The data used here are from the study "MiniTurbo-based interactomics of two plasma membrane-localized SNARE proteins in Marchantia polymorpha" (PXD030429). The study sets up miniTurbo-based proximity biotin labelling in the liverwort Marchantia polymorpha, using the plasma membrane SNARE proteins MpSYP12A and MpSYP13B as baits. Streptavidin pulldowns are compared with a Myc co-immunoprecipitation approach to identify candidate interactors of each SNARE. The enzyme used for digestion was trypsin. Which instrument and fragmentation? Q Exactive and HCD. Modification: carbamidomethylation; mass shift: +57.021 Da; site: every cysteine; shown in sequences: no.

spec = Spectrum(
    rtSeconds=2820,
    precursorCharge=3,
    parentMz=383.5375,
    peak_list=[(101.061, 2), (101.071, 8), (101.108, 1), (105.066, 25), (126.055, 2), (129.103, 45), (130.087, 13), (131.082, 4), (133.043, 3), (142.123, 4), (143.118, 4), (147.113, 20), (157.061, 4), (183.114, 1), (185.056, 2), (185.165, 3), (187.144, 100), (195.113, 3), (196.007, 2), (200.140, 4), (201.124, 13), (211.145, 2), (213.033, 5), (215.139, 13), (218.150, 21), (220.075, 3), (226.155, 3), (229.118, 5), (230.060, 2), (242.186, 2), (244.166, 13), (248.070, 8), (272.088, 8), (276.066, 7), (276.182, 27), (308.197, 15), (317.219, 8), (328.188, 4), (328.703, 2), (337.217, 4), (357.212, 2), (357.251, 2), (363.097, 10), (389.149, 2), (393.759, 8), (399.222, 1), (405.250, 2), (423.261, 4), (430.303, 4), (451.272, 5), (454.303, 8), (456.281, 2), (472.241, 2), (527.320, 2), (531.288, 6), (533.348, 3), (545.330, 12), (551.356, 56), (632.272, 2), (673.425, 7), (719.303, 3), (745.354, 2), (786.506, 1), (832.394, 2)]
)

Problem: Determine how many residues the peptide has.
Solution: Residues: 10.

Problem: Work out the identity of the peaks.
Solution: 147.113 = y1, 218.150 = y2, 317.219 = y3, 430.303 = y4, 545.330 = y5, 673.425 = y6, 337.217 = y6^2, 786.506 = y7, 393.759 = y7^2, 451.272 = y8^2, 531.288 = y9^2, 248.070 = b2, 363.097 = b3, 719.303 = b6, 832.394 = b7, 129.103 = y1-H2O, 130.087 = y1-NH3, 200.140 = y2-H2O, 201.124 = y2-NH3, 527.320 = y5-H2O, 328.703 = y6-NH3^2, 230.060 = b2-H2O, 220.075 = a2, 328.188 = int DLV, 357.212 = int DLK, 389.149 = int CDL, 399.222 = int DLVA, 456.281 = int KDLV, 472.241 = int DLKD, 101.108 = immonium K, 133.043 = immonium C(cam)

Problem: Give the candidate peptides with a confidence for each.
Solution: SCDLKDLVAK - confident, 99%

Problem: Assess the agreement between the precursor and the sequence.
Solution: Taking 383.5375 as the calculated m/z, the error equals 0.0 ppm.